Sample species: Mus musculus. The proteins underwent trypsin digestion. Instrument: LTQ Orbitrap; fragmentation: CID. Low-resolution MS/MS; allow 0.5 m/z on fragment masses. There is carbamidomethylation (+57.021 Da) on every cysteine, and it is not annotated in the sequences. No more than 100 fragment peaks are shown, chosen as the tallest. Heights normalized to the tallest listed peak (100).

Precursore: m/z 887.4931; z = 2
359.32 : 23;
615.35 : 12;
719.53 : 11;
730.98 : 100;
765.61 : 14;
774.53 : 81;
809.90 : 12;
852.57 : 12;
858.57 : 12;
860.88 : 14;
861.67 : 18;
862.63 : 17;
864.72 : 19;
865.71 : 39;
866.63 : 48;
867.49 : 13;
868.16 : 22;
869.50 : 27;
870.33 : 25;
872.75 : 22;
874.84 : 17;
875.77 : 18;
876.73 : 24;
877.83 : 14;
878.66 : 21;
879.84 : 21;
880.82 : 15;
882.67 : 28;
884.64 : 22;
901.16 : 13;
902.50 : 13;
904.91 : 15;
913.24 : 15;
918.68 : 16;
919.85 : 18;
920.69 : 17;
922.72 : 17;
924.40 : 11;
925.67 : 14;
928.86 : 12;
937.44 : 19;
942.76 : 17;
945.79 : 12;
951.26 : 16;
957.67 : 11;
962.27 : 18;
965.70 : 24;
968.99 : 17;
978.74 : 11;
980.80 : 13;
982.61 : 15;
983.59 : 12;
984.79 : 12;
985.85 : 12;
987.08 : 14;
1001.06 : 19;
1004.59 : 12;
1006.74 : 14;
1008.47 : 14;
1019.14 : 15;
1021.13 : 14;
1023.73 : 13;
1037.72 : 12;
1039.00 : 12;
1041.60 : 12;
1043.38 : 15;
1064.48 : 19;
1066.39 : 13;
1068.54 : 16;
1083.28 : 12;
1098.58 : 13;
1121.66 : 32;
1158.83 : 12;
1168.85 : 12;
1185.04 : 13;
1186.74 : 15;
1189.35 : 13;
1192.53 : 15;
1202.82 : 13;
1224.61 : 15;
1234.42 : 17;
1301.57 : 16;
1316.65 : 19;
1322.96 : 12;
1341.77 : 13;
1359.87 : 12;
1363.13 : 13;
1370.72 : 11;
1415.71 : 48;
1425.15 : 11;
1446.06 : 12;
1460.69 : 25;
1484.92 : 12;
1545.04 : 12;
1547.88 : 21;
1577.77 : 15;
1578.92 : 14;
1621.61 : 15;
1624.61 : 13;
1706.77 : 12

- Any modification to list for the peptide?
  No, nothing to report.

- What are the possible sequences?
  LISPELGVVFFNVPDK
Confidence: very high, 99%
Could also be: n/a

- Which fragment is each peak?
  y13++ (730.98), y14++ (774.53), b13 (1415.71), y7 (866.63), y10 (1121.66), y13 (1460.69), y8 (965.70), y3 (359.32), y14 (1547.88), precursor-H2O++ (878.66), b12 (1316.65), y9 (1064.48), y7 iso1 (867.49), b11 (1202.82), b10-H2O (1037.72), y6 (719.53)